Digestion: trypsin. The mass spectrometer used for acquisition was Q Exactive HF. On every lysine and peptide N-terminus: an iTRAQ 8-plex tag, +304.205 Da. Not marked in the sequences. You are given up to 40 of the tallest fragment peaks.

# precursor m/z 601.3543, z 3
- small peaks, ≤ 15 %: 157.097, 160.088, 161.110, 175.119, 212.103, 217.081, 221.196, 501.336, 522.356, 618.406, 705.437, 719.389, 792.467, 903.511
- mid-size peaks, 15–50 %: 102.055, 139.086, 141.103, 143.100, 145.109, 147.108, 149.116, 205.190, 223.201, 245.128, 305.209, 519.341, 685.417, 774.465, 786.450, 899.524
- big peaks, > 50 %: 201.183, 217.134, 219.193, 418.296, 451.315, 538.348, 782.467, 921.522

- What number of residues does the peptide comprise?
  11 residues.

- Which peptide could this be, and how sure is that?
  * ITVSSEVPFSK [0.99]

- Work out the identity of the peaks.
  102.055 immonium E
305.209 intact tag
418.296 b1+
451.315 y1+
501.336 b2-H2O+
519.341 b2+
538.348 y2+
618.406 b3+
685.417 y3+
705.437 b4+
774.465 b5-H2O+
782.467 y4+
792.467 b5+
903.511 b6-H2O+
921.522 b6+

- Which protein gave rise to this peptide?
  Large ribosomal subunit protein eL22 (A0A3Q1FSS2), residues 72 to 82.

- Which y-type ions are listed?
  y1, y2, y3 and y4.

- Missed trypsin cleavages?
  Count: 0.